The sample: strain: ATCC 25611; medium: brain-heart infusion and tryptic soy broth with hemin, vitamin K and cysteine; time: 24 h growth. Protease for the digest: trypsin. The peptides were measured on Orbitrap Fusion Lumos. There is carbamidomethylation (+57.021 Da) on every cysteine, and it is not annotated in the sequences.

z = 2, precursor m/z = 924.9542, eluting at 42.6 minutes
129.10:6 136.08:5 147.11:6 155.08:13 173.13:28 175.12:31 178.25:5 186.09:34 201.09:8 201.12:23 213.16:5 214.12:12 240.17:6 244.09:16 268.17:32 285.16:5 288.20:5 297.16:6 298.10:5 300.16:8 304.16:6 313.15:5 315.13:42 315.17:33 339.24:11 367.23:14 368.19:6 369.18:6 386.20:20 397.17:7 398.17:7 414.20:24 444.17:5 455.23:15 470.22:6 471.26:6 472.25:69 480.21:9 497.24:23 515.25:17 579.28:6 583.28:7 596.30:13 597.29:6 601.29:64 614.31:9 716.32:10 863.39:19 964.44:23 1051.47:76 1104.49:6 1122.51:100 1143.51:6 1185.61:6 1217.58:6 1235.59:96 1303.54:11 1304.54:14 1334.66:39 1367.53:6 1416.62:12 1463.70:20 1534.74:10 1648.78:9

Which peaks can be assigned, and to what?
175.12 y1, 304.16 y2, 472.25 y4, 601.29 y5, 716.32 y6, 863.39 y7, 964.44 y8, 1051.47 y9, 1122.51 y10, 1235.59 y11, 1334.66 y12, 1463.70 y13, 1534.74 y14, 1648.78 y15, 201.12 b2, 315.17 b3, 386.20 b4, 515.25 b5, 614.31 b6, 455.23 y4-NH3, 583.28 y5-H2O, 1104.49 y10-H2O, 1217.58 y11-H2O, 297.16 b3-H2O, 368.19 b4-H2O, 369.18 b4-NH3, 497.24 b5-H2O, 596.30 b6-H2O, 597.29 b6-NH3, 173.13 a2, 186.09 int NA, 201.09 int AE, 213.16 int VI, 214.12 int VN, 285.16 int VNA, 300.16 int AEV, 315.13 int NAE, 414.20 int VNAE

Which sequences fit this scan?
TVNAEVIASTFDEPAER (confidence 99%)

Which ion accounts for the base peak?
m/z 1122.51 is assigned as y10, that is, the last 10 residues (ASTFDEPAER), charge 1+.

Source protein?
Transcription termination factor Rho (rho, A0A2D3LNI0), residues 483 to 499.